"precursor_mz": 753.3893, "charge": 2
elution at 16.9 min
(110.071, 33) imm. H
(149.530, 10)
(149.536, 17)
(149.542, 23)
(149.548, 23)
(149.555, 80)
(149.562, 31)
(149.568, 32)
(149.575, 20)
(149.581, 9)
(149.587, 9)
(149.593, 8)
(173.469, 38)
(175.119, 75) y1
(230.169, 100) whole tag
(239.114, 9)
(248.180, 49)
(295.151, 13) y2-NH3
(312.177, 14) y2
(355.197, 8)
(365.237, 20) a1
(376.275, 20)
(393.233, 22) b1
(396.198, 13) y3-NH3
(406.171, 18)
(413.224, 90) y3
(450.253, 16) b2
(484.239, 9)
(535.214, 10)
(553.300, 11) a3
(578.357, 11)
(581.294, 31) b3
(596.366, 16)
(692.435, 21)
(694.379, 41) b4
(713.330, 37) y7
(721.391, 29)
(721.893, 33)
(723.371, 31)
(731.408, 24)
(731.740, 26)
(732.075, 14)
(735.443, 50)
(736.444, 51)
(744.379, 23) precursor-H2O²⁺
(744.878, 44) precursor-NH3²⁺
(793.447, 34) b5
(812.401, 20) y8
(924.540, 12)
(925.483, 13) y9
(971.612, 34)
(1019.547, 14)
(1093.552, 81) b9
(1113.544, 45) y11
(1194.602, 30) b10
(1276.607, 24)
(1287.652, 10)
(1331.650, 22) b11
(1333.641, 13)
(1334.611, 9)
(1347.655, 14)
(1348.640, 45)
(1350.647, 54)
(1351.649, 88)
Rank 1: [+229.1629]-YGMLVGGADTHR
Confidence in the match: 0.99
Formula: C62[13C]4H105N18[15N]O19S | Bonds covered: 8 of 11 | From protein: Nicotinate-nucleotide pyrophosphorylase [carboxylating] (CTHT_0014810, G0S1U1) | Protein's organism: Chaetomium thermophilum | Order taken from the database: G6-D9

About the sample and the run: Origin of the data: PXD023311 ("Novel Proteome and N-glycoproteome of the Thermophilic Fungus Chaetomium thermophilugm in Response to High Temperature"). The biological material was derived from Thermochaetoides thermophila. The sample: strain: CGMCC 3.17990; material: mycelium; medium: CCM medium; time: 3 days growth; temperature: 30, 50 and 55 °C mixed in one TMT set; fraction: 13. Proteins were cut into peptides with trypsin. Spectra from Q Exactive Plus, fragmentation method HCD.